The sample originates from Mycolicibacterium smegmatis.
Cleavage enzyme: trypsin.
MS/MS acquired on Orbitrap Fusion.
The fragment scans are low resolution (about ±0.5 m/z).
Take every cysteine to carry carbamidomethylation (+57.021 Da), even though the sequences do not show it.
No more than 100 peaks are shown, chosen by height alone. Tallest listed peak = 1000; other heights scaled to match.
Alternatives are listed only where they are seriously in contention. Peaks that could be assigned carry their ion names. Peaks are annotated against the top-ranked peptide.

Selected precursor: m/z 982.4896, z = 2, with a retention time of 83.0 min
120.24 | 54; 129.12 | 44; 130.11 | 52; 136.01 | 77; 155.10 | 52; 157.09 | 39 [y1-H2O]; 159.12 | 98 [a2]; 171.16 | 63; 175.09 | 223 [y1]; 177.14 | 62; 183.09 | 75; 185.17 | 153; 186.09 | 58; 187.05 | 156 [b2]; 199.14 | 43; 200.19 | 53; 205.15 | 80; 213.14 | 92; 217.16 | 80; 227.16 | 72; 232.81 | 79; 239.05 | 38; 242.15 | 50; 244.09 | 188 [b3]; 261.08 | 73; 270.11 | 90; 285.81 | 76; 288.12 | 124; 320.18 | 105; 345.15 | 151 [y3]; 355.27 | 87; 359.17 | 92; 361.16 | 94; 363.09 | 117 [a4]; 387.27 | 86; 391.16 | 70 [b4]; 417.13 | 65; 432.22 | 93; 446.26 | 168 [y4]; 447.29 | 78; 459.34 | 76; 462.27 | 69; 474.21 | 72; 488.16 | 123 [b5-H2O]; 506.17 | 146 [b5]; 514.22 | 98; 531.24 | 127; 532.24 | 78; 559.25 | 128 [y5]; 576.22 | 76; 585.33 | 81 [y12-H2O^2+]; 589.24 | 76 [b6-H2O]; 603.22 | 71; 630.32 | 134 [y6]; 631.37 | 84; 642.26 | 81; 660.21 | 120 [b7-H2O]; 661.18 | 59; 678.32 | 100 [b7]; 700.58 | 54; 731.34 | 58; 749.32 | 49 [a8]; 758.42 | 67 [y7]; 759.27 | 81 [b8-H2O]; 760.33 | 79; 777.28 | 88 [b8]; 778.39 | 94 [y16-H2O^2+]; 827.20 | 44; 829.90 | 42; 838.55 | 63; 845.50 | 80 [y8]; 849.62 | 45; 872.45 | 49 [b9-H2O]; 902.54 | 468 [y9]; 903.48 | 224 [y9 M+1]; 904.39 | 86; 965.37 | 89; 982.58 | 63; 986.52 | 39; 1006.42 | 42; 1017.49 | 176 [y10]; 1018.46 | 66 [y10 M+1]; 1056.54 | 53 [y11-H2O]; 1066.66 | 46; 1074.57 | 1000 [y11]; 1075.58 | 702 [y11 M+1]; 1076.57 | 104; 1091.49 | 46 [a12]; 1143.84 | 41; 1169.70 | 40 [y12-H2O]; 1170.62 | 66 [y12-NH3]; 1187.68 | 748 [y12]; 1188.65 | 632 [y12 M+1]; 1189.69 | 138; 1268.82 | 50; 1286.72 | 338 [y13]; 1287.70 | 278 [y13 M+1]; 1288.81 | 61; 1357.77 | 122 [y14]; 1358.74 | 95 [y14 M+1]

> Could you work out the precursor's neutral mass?
It comes to 1962.965 Da, via (m/z − 1.00728) × 2.

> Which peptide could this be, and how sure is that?
  GEGFDTAVIGDGSQALTAVR: 99%

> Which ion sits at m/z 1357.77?
Identity of m/z 1357.77: y14 - the last 14 residues (AVIGDGSQALTAVR), charge 1+.